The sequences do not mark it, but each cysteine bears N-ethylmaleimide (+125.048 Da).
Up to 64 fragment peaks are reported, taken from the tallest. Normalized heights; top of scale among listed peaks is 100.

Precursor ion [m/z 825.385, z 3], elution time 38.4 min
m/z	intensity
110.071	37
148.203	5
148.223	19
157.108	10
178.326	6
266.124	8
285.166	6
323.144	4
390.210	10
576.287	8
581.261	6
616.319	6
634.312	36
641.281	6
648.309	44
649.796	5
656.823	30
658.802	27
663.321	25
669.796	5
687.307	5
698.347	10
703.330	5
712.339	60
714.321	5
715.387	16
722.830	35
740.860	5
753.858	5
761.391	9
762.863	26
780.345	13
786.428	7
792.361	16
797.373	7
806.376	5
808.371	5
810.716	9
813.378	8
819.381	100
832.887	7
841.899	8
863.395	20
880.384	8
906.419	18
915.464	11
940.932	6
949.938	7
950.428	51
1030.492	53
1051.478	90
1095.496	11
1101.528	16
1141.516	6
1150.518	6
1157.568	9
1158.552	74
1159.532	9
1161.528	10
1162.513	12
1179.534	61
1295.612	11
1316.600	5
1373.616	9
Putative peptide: RQPYAVAEN[Deamidated]AGHQTSAESWGTGR
Probability correct: 0.99
Modified residues: deamidation on N9
Calculated monoisotopic mass: 2473.1371 Da
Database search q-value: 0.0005
Neutral mass: 2473.133 Da
Residues whose order the peaks leave open: P3-A5, G20-G22
Annotated peaks:
| m/z | ion |
|---|---|
| 110.07 | immonium H |
| 157.11 | y1-H2O |
| 266.12 | internal-HQ |
| 285.17 | b2 |
| 323.14 | internal-GHQ |
| 390.21 | y4 |
| 576.29 | y5 |
| 581.26 | y11-H2O²⁺ |
| 616.32 | b5 |
| 648.31 | b12²⁺ |
| 649.80 | y12-H2O²⁺ |
| 658.80 | y12²⁺ |
| 663.32 | y6 |
| 687.31 | y13²⁺ |
| 703.33 | b13-H2O²⁺ |
| 712.34 | b13²⁺ |
| 714.32 | y14-NH3²⁺ |
| 715.39 | b6 |
| 722.83 | y14²⁺ |
| 753.86 | b14-H2O²⁺ |
| 762.86 | b14²⁺ |
| 780.35 | y15²⁺ |
| 786.43 | b7 |
| 792.36 | y7 |
| 797.37 | b15-H2O²⁺ |
| 806.38 | b15²⁺ |
| 819.38 | prec-H2O³⁺ |
| 832.89 | b16-H2O²⁺ |
| 841.90 | b16²⁺ |
| 863.40 | y8 |
| 880.38 | y17²⁺ |
| 906.42 | b17²⁺ |
| 915.46 | b8 |
| 940.93 | b18-H2O²⁺ |
| 949.94 | b18²⁺ |
| 950.43 | y9 |
| 1030.49 | b9 |
| 1051.48 | y10 |
| 1095.50 | y21²⁺ |
| 1101.53 | b10 |
| 1141.52 | b11-NH3 |
| 1150.52 | b22²⁺ |
| 1158.55 | b11 |
| 1159.53 | y22²⁺ |
| 1161.53 | y11-H2O |
| 1162.51 | y11-NH3 |
| 1179.53 | y11 |
| 1295.61 | b12 |
| 1316.60 | y12 |
| 1373.62 | y13 |

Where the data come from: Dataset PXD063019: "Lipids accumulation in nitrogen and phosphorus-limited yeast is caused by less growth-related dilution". The study's record names Yarrowia lipolytica and Rhodotorula toruloides. Sample details: strain: IFO0880; material: cells; method: label-free data-dependent acquisition, Orbitrap Fusion Lumos. The protein sample was treated with trypsin for digestion. Fragmentation was done with HCD.